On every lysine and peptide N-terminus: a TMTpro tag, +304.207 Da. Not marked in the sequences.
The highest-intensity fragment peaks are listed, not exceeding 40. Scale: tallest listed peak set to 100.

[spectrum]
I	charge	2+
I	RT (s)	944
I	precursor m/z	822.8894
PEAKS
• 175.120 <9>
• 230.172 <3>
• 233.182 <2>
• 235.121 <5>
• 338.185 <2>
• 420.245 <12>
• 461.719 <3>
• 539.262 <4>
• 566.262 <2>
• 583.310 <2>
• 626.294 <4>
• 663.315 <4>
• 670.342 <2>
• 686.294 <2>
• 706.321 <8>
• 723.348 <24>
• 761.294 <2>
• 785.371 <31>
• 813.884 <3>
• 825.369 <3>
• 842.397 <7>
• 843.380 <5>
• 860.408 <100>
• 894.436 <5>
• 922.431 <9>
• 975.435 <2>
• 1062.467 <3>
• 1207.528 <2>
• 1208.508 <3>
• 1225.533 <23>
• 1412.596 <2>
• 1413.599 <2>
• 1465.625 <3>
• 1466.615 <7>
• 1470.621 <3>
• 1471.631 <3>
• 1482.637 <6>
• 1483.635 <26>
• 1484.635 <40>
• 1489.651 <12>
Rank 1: DYSDHPSGGSYR
Conf.: 99%
Elemental formula: C64[13C]7H102N18[15N]2O25
Calculated mass: 1643.7501 Da
Measured neutral mass: 1643.764 Da
Order not fixed by the main ion series: G8-S10
Peak identities: 175.120 [y1 +R] | 338.185 [y2 +Y] | 539.262 [y5 +GGS] | 626.294 [y6 +S] | 723.348 [y7 +P] | 860.408 [y8 +H] | 975.435 [y9 +D] | 1062.467 [y10 +S] | 1225.533 [y11 +Y] | 420.245 [b1 +D] | 583.310 [b2 +Y] | 670.342 [b3 +S] | 785.371 [b4 +D] | 922.431 [b5 +H] | 706.321 [y7-NH3] | 842.397 [y8-H2O] | 843.380 [y8-NH3] | 1207.528 [y11-H2O] | 1208.508 [y11-NH3] | 894.436 [a5] | 813.884 [precursor-H2O 2+] | 235.121 [internal HP]

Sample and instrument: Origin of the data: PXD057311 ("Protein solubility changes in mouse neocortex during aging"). Organism of origin: Mus musculus. Cleaved with trypsin. Spectra were acquired by HCD fragmentation; the instrument was Orbitrap Exploris 480.